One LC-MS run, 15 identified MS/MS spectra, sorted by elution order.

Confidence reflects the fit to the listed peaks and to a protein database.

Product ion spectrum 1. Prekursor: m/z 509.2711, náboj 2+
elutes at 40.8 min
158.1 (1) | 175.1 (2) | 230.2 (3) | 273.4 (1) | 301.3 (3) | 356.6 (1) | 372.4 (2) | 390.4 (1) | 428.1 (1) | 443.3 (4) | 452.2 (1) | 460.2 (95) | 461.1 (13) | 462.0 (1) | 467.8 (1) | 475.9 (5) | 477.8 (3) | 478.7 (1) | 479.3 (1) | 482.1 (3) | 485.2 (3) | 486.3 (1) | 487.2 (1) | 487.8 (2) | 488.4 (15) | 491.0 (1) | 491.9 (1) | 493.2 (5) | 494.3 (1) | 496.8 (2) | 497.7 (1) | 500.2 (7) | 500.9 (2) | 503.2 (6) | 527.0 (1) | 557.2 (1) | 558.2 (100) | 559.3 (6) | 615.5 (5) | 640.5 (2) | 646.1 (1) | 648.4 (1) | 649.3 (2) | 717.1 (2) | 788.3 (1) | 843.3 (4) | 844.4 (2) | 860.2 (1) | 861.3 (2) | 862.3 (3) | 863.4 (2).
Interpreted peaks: 175.1 = y1 | 460.2 = y4 | 301.3 = b1 | 372.4 = b2 | 558.2 = b4 | 615.5 = b5 | 843.3 = b7 | 461.1 = y4 M+1 | 559.3 = b4 M+1 | 844.4 = b7 M+1
Peptide call: [TMT6plex]-AAADGPMR [0.99]

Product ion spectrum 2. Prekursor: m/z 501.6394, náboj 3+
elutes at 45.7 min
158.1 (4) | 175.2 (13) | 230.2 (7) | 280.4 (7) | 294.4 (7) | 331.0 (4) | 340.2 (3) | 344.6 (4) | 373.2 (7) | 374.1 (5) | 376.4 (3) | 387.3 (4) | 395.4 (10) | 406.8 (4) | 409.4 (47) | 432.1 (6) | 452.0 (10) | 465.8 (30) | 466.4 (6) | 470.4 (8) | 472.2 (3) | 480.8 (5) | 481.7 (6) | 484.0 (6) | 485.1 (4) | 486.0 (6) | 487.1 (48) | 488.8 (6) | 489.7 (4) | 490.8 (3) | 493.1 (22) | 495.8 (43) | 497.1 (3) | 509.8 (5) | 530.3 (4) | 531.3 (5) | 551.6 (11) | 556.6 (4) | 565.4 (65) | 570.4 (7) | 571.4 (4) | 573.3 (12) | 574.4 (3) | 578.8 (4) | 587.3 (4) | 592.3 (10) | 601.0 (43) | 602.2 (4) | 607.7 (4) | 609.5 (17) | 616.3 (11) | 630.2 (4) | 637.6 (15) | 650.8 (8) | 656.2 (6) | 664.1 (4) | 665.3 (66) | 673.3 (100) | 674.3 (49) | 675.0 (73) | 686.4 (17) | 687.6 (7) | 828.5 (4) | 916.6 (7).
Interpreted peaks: 175.2 = y1 | 573.3 = y5 | 686.4 = y6 | 916.6 = y8 | 409.4 = b3²⁺ | 465.8 = b4²⁺ | 565.4 = b6²⁺ | 601.0 = b7²⁺ | 665.3 = b8²⁺ | 158.1 = y1-NH3 | 592.3 = b7-NH3²⁺ or b7-H2O²⁺ | 495.8 = p-H2O³⁺ | 574.4 = y5 M+1
Peptide call: [TMT6plex]-K[TMT6plex]TELAQAQR [0.99]

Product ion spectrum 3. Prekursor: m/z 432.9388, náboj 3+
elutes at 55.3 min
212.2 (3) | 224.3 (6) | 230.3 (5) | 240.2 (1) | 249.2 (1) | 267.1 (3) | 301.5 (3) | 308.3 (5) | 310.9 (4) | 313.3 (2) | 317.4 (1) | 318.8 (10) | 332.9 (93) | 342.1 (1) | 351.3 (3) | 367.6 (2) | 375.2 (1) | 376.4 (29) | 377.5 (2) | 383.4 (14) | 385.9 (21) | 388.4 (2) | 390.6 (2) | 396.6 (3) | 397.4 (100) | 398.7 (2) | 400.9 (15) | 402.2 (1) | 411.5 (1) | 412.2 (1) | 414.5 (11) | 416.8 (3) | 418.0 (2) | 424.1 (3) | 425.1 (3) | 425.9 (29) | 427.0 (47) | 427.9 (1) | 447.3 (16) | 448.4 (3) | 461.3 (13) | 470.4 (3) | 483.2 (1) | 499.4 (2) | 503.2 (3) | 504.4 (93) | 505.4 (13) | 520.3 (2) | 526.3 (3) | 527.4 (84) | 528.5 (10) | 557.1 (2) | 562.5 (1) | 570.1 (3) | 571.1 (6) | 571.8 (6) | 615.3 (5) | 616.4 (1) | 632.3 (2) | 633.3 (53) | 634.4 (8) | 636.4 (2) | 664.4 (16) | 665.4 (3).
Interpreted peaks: 376.4 = y1 | 447.3 = y2 | 504.4 = y3 | 633.3 = y4 | 385.9 = y5²⁺ | 527.4 = b3 | 664.4 = b4 | 332.9 = b4²⁺ | 397.4 = b5²⁺ | 425.9 = b6²⁺ | 461.3 = b7²⁺ | 427.0 = p-H2O³⁺ | 377.5 = y1 M+1 | 448.4 = y2 M+1 | 505.4 = y3 M+1 | 528.5 = b3 M+1 | 634.4 = y4 M+1 | 665.4 = b4 M+1
Peptide call: [TMT6plex]-ALLHEGAK[TMT6plex] [0.99]

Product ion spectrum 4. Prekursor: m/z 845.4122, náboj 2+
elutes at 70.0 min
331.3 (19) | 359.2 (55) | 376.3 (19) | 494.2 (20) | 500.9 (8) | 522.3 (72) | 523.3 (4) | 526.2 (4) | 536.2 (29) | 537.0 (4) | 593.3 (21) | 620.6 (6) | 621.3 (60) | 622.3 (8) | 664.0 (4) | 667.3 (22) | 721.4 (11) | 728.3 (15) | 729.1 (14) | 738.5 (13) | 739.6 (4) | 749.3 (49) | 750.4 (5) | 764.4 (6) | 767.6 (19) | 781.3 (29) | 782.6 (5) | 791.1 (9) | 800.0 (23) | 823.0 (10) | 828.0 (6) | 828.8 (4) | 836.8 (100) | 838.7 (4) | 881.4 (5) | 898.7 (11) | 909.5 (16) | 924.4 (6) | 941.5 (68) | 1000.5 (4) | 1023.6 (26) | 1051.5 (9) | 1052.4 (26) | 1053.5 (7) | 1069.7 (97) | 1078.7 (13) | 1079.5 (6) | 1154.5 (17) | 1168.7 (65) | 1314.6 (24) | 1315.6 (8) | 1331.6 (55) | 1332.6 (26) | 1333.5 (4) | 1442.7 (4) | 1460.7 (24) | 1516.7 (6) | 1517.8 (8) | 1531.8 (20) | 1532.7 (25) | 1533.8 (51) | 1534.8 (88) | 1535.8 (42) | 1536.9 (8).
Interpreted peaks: 376.3 = y1 | 536.2 = y2 | 667.3 = y3 | 781.3 = y4 | 941.5 = y5 | 1069.7 = y6 | 1168.7 = y7 | 1331.6 = y8 | 359.2 = b1 | 522.3 = b2 | 621.3 = b3 | 749.3 = b4 | 909.5 = b5 | 1023.6 = b6 | 1154.5 = b7 | 1314.6 = b8 | 764.4 = y4-NH3 | 924.4 = y5-NH3 | 1051.5 = y6-H2O | 1052.4 = y6-NH3 | 331.3 = a1 | 494.2 = a2 | 593.3 = a3 | 721.4 = a4 | 881.4 = a5 | 836.8 = p-H2O²⁺ | 523.3 = b2 M+1 | 537.0 = y2 M+1 | 622.3 = b3 M+1 | 750.4 = b4 M+1 | 1053.5 = y6-NH3 M+1 | 1315.6 = b8 M+1 | 1332.6 = y8 M+1
Peptide call: [TMT6plex]-EYVQC[Carbamidomethyl]NMC[Carbamidomethyl]K[TMT6plex] [0.99]

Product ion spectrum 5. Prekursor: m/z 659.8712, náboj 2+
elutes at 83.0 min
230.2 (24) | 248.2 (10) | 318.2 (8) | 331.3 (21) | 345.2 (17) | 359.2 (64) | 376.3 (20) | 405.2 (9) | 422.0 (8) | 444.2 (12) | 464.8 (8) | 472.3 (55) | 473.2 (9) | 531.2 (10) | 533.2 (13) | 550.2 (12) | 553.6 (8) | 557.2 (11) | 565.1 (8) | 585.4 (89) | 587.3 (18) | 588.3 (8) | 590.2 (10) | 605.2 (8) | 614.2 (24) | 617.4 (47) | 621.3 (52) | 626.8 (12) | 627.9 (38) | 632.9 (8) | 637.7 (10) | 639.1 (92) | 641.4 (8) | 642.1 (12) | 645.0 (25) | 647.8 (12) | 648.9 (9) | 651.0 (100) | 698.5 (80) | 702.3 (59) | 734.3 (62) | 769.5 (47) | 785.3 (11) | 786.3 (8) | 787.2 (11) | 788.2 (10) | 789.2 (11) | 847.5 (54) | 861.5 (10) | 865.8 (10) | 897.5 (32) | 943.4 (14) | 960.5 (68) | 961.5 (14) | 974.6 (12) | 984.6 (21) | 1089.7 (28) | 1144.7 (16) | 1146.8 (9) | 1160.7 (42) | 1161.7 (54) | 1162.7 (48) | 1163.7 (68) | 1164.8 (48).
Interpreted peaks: 422.0 = y3 | 550.2 = y4 | 621.3 = y5 | 734.3 = y6 | 847.5 = y7 | 960.5 = y8 | 359.2 = b1 | 472.3 = b2 | 585.4 = b3 | 698.5 = b4 | 769.5 = b5 | 897.5 = b6 | 984.6 = b7 | 1144.7 = b8 | 405.2 = y3-NH3 | 533.2 = y4-NH3 | 331.3 = a1 | 651.0 = p-H2O²⁺ | 473.2 = b2 M+1 | 961.5 = y8 M+1
Peptide call: [TMT6plex]-ELLLAQSC[Carbamidomethyl]R [0.99]

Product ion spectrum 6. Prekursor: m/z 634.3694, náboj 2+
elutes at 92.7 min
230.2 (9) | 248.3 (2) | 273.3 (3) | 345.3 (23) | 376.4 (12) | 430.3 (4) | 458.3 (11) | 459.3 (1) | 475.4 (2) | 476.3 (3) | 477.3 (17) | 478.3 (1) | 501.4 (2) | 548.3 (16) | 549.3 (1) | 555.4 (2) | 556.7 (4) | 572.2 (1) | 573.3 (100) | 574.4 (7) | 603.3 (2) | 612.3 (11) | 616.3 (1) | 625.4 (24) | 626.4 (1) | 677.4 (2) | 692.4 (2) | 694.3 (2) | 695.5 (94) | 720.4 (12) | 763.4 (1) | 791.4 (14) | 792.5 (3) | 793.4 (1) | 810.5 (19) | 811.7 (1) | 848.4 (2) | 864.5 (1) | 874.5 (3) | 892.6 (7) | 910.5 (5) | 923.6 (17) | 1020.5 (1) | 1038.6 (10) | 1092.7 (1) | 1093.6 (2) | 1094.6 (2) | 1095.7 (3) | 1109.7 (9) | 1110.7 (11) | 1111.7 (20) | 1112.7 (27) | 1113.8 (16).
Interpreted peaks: 376.4 = y1 | 477.3 = y2 | 548.3 = y3 | 695.5 = y4 | 810.5 = y5 | 923.6 = y6 | 345.3 = b1 | 458.3 = b2 | 573.3 = b3 | 720.4 = b4 | 791.4 = b5 | 892.6 = b6 | 677.4 = y4-H2O | 555.4 = b3-H2O | 874.5 = b6-H2O | 430.3 = a2 | 625.4 = p-H2O²⁺ | 478.3 = y2 M+1 | 549.3 = y3 M+1 | 574.4 = b3 M+1
Peptide call: [TMT6plex]-DLDFATK[TMT6plex] [0.99]

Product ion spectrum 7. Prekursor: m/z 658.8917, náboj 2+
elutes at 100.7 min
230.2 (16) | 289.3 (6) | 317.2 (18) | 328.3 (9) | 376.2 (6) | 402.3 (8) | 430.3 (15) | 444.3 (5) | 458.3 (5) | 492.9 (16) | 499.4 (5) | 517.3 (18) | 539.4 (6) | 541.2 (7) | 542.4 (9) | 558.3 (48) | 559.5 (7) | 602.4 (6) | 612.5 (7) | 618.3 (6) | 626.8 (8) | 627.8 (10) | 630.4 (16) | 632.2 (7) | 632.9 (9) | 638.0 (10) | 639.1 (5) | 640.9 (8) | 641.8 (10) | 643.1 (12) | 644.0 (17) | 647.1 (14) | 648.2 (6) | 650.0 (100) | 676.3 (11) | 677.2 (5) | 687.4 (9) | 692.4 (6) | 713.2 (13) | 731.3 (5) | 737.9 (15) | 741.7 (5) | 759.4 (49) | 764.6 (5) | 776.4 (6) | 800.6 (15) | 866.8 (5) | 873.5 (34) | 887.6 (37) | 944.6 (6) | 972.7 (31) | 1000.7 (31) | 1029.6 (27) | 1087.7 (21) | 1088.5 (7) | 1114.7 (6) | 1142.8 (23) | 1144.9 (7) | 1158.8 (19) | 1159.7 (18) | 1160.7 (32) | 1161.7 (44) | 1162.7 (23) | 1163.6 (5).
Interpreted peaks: 444.3 = y4 | 558.3 = y5 | 687.4 = y6 | 800.6 = y7 | 887.6 = y8 | 1000.7 = y9 | 317.2 = b1 | 430.3 = b2 | 517.3 = b3 | 630.4 = b4 | 759.4 = b5 | 873.5 = b6 | 972.7 = b7 | 1029.6 = b8 | 1142.8 = b9 | 328.3 = y3-NH3 | 541.2 = y5-NH3 | 499.4 = b3-H2O | 612.5 = b4-H2O | 289.3 = a1 | 402.3 = a2 | 602.4 = a4 | 944.6 = a7 | 1114.7 = a9 | 650.0 = p-H2O²⁺ | 559.5 = y5 M+1
Peptide call: [TMT6plex]-SLSLENVGLR [0.99]

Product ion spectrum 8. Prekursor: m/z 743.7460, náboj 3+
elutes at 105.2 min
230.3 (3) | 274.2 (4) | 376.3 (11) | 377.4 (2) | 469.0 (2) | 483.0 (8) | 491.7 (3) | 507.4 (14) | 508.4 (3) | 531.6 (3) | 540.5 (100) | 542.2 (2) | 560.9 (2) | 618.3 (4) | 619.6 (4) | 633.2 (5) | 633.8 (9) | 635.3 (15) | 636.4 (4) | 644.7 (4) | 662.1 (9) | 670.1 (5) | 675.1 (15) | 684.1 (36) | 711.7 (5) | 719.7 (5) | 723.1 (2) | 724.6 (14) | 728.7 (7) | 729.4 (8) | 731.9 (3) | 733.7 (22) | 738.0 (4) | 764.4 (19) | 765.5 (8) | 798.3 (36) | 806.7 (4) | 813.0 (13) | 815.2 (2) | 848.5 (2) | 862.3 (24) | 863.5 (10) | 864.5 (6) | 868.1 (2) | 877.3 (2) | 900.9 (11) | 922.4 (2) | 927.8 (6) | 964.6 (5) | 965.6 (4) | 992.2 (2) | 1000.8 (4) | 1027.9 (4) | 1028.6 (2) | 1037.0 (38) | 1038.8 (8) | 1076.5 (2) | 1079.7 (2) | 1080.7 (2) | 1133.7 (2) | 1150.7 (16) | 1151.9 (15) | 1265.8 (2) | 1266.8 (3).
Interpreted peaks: 376.3 = y1 | 507.4 = y2 | 635.3 = y3 | 764.4 = y4 | 863.5 = y5 | 1150.7 = y7 | 1079.7 = b5 | 540.5 = b5²⁺ | 684.1 = b7²⁺ | 733.7 = b8²⁺ | 798.3 = b9²⁺ | 862.3 = b10²⁺ | 618.3 = y3-NH3 | 675.1 = b7-H2O²⁺ | 724.6 = b8-H2O²⁺ | 377.4 = y1 M+1 | 508.4 = y2 M+1 | 636.4 = y3 M+1 | 765.5 = y4 M+1 | 864.5 = y5 M+1
Peptide call: [TMT6plex]-TK[TMT6plex]FEDWTVEQMK[TMT6plex] [0.99]

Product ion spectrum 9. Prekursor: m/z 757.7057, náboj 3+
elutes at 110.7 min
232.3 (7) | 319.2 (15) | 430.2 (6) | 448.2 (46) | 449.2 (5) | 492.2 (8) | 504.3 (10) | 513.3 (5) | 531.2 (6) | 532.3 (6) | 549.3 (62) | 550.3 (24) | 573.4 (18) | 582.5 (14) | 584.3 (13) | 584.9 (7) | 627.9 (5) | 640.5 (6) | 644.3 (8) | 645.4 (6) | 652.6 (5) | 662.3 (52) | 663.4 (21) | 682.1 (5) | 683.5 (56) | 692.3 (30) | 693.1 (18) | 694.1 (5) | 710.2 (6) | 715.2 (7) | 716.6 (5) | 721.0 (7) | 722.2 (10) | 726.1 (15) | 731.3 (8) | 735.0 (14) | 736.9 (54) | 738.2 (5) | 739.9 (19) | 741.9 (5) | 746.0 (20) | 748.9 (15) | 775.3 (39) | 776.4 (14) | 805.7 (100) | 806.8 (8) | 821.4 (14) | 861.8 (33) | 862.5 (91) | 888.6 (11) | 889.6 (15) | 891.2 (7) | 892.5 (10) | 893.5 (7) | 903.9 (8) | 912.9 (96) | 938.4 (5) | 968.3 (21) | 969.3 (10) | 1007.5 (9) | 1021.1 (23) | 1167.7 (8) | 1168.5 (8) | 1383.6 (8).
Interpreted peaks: 232.3 = y2 | 319.2 = y3 | 448.2 = y4 | 549.3 = y5 | 662.3 = y6 | 775.3 = y7 | 888.6 = y8 | 726.1 = y13²⁺ | 492.2 = b2 | 821.4 = b5 | 892.5 = b6 | 1007.5 = b7 | 504.3 = b7²⁺ | 584.3 = b8²⁺ | 627.9 = b9²⁺ | 1383.6 = b10 | 692.3 = b10²⁺ | 748.9 = b11²⁺ | 805.7 = b12²⁺ | 861.8 = b13²⁺ | 912.9 = b14²⁺ | 430.2 = y4-H2O | 531.2 = y5-H2O | 644.3 = y6-H2O | 683.5 = b10-H2O²⁺ | 739.9 = b11-H2O²⁺ | 968.3 = b15-H2O²⁺ | 903.9 = b14-H2O²⁺ or b14-NH3²⁺ | 449.2 = y4 M+1 | 550.3 = y5 M+1 | 663.4 = y6 M+1 | 776.4 = y7 M+1 | 893.5 = b6 M+1
Peptide call: [TMT6plex]-YVEAEADC[Carbamidomethyl]SEILITESGR [0.99]

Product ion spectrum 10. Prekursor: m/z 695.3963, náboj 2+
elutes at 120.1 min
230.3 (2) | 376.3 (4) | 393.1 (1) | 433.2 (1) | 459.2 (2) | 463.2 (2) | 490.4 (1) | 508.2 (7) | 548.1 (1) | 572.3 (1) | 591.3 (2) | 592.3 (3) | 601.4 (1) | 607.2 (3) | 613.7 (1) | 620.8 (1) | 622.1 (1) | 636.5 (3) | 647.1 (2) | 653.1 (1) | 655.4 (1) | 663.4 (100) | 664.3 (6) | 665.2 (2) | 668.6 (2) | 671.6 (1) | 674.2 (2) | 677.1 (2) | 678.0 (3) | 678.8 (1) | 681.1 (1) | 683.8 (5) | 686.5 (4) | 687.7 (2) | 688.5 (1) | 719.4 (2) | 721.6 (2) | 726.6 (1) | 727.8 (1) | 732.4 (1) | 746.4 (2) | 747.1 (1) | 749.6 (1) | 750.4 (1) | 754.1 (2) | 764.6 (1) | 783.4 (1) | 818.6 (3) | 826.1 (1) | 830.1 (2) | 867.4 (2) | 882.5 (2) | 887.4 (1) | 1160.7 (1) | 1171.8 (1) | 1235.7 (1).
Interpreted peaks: 376.3 = y1 | 636.5 = y3 | 882.5 = y5 | 508.2 = b2 | 607.2 = b3 | 686.5 = p-H2O²⁺
Peptide call: [TMT6plex]-YDVFLM[Oxidation]K[TMT6plex] [0.90]

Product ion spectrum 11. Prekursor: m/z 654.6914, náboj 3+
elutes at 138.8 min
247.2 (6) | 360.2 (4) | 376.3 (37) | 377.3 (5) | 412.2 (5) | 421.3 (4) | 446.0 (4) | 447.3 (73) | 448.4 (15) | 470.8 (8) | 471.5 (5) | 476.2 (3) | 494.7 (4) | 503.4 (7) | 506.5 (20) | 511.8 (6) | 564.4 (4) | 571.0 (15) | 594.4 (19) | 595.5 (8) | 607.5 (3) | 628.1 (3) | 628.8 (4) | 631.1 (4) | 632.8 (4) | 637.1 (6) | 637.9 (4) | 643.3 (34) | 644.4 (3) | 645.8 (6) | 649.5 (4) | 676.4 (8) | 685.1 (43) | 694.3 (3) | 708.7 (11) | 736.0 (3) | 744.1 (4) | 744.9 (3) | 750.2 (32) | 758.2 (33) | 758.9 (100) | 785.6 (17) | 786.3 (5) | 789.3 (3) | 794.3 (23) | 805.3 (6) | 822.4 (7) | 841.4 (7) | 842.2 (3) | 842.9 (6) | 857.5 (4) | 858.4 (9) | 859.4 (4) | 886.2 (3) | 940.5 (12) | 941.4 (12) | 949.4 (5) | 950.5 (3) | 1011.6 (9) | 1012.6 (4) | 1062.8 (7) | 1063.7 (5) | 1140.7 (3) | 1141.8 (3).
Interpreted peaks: 376.3 = y1 | 447.3 = y2 | 594.4 = y3 | 822.4 = y5 | 511.8 = y7²⁺ | 744.1 = y11²⁺ | 607.5 = b3 | 694.3 = b4 | 841.4 = b5 | 940.5 = b6 | 470.8 = b6²⁺ | 1011.6 = b7 | 506.5 = b7²⁺ | 1140.7 = b8 | 571.0 = b8²⁺ | 685.1 = b10²⁺ | 758.2 = b11²⁺ | 794.3 = b12²⁺ | 377.3 = y1 M+1 | 448.4 = y2 M+1 | 595.5 = y3 M+1 | 842.2 = b5 M+1 | 1012.6 = b7 M+1
Peptide call: [TMT6plex]-VFMSFVAENNFAK[TMT6plex] [0.99]

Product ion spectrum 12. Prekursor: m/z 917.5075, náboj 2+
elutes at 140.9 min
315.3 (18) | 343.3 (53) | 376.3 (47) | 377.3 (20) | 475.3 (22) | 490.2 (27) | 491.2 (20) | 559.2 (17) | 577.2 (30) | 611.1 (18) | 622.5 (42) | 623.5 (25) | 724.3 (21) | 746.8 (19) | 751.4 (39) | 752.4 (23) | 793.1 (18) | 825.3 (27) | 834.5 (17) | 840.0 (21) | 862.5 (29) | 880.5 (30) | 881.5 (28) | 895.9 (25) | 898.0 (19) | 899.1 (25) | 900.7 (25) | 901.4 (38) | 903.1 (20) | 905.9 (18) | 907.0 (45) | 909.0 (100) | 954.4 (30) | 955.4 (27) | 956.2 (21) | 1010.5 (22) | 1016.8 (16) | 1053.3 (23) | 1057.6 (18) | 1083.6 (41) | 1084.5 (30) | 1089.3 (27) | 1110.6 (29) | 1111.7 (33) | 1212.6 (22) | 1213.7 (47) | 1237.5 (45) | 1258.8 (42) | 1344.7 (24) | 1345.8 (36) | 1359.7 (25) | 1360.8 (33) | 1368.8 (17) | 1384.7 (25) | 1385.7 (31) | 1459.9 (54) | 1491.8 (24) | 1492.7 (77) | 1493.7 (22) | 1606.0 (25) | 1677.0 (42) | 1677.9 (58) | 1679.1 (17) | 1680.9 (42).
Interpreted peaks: 376.3 = y1 | 475.3 = y2 | 622.5 = y3 | 751.4 = y4 | 880.5 = y5 | 1110.6 = y7 | 1344.7 = y9 | 1491.8 = y10 | 746.8 = y10²⁺ | 343.3 = b1 | 490.2 = b2 | 577.2 = b3 | 724.3 = b4 | 825.3 = b5 | 954.4 = b6 | 1083.6 = b7 | 1212.6 = b8 | 1359.7 = b9 | 862.5 = y5-H2O | 559.2 = b3-H2O | 315.3 = a1 | 752.4 = y4 M+1 | 1084.5 = b7 M+1
Peptide call: [TMT6plex]-LFSFTEEEFVK[TMT6plex] [0.99]

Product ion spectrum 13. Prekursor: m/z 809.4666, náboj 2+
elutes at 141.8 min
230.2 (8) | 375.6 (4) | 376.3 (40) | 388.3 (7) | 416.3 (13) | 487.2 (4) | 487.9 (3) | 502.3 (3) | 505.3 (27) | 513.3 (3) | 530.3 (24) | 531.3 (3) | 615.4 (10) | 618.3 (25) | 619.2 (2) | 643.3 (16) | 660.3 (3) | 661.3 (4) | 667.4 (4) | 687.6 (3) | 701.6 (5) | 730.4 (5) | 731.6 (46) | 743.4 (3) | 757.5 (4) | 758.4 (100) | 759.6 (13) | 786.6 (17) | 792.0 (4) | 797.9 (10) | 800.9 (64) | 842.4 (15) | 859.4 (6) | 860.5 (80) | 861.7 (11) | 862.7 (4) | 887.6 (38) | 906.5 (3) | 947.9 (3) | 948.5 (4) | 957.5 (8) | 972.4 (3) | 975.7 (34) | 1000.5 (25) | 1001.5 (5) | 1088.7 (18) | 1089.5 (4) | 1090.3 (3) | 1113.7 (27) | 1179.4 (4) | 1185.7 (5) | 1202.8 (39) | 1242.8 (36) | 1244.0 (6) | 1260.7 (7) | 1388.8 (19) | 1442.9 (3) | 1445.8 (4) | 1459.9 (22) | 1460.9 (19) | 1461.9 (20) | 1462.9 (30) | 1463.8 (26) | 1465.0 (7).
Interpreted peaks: 376.3 = y1 | 505.3 = y2 | 618.3 = y3 | 731.6 = y4 | 860.5 = y5 | 975.7 = y6 | 1088.7 = y7 | 1202.8 = y8 | 416.3 = b1 | 530.3 = b2 | 643.3 = b3 | 758.4 = b4 | 887.6 = b5 | 1000.5 = b6 | 1113.7 = b7 | 1242.8 = b8 | 842.4 = y5-H2O | 957.5 = y6-H2O | 1185.7 = y8-NH3 | 513.3 = b2-NH3 | 388.3 = a1 | 502.3 = a2 | 615.4 = a3 | 730.4 = a4 | 859.4 = a5 | 800.9 = p-H2O²⁺ | 531.3 = b2 M+1 | 619.2 = y3 M+1 | 759.6 = b4 M+1 | 861.7 = y5 M+1 | 1001.5 = b6 M+1 | 1244.0 = b8 M+1
Peptide call: [TMT6plex]-WNLDELLEK[TMT6plex] [0.99]

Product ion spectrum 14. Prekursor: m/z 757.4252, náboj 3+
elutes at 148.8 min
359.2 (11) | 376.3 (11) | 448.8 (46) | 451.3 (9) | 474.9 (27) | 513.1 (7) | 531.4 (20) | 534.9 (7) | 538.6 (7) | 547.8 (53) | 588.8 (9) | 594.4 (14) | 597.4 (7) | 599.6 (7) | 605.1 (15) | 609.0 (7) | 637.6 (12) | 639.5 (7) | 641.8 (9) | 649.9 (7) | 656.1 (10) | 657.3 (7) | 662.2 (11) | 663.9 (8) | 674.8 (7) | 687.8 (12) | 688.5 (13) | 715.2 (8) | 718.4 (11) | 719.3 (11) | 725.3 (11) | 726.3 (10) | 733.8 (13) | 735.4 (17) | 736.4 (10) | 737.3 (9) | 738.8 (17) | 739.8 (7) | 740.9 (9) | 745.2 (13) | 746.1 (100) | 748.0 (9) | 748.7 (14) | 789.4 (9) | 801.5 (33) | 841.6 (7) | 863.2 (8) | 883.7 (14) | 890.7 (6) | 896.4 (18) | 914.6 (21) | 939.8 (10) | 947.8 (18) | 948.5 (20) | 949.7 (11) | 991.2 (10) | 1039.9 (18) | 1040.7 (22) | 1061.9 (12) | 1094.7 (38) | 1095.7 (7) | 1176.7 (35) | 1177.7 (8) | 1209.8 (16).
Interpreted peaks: 448.8 = y8²⁺ | 1094.7 = y10 | 547.8 = y10²⁺ | 1209.8 = y11 | 662.2 = y12²⁺ | 735.4 = y13²⁺ | 688.5 = b5 | 801.5 = b6 | 1061.9 = b8 | 1176.7 = b9 | 588.8 = b9²⁺ | 637.6 = b10²⁺ | 687.8 = b11²⁺ | 841.6 = b14²⁺ | 939.8 = b16-H2O²⁺ | 1039.9 = b18-H2O²⁺ | 948.5 = b7 or b16²⁺ | 1095.7 = y10 M+1 | 1177.7 = b9 M+1
Peptide call: [TMT6plex]-SVTNGIFIDPTPPLVDLSR [0.90]

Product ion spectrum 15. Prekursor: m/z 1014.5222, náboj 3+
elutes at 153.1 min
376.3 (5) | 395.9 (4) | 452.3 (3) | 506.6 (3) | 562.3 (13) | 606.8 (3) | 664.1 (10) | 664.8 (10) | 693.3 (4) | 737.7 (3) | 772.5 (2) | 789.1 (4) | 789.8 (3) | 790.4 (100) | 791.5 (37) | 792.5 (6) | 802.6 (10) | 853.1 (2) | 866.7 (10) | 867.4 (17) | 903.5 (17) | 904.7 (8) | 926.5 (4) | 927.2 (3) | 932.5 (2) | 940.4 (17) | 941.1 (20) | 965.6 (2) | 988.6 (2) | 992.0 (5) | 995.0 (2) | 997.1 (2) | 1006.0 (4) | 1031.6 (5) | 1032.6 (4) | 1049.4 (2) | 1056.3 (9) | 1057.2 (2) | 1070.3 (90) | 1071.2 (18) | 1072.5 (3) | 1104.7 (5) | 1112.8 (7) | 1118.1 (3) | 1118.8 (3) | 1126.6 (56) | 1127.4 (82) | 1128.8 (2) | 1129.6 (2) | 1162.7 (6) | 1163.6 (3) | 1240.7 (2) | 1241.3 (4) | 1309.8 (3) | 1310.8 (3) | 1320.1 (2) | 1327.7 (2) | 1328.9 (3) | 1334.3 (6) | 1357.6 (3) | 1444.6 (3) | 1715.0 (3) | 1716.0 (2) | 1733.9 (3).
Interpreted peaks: 376.3 = y1 | 562.3 = y2 | 693.3 = y3 | 790.4 = y4 | 395.9 = y4²⁺ | 903.5 = y5 | 452.3 = y5²⁺ | 1031.6 = y6 | 1162.7 = y7 | 1309.8 = y8 | 606.8 = b9²⁺ | 1327.7 = b10 | 664.1 = b10²⁺ | 802.6 = b12²⁺ | 867.4 = b13²⁺ | 940.4 = b14²⁺ | 1006.0 = b15²⁺ | 1070.3 = b16²⁺ | 1126.6 = b17²⁺ | 1240.7 = b19²⁺ | 772.5 = y4-H2O | 997.1 = b15-H2O²⁺ | 791.5 = y4 M+1 | 904.7 = y5 M+1 | 1163.6 = y7 M+1 | 1310.8 = y8 M+1
Peptide call: [TMT6plex]-VTVRPTEAEDFEEFMQLPMWK[TMT6plex] [0.99]

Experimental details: Source species: Paratrimastix pyriformis. Experimental condition: material: cells; tmt channels: differential centrifugation subcellular fractions (LOPIT). enzyme=trypsin. Fragment spectra were generated by CID and measured on Orbitrap Fusion. The fragment scans are low resolution (about ±0.5 m/z).